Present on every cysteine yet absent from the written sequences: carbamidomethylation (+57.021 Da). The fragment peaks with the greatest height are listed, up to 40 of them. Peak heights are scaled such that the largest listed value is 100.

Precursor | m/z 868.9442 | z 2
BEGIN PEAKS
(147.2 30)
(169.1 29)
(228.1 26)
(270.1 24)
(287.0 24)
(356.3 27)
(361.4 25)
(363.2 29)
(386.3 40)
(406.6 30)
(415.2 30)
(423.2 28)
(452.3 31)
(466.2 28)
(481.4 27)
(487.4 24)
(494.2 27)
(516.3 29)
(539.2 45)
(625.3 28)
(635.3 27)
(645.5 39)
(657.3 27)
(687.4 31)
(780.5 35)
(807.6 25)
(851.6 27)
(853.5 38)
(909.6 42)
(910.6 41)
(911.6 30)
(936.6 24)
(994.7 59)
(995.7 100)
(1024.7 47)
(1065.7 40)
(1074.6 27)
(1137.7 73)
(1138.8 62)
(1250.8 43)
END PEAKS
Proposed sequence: VTSQAILDEITNNYR 0.90
Monoisotopic mass: 1735.8741 Da
Error: -0.1 ppm
Bond coverage: 6 of 14
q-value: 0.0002
Protein: Ferrochelatase (hemH, Q9RV98)
Species: Deinococcus radiodurans
Measured neutral mass: 1735.874 Da
Order not fixed by the main ion series: V1-A5, I10-N12, N13-R15
Peak labels: 452.3: y3; 780.5: y6; 909.6: y7; 1024.7: y8; 1137.7: y9; 1250.8: y10; 487.4: b5; 1138.8: y9 isotope

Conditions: The digestion used trypsin. Fragmented by HCD. Fragment tolerance: 0.5 m/z.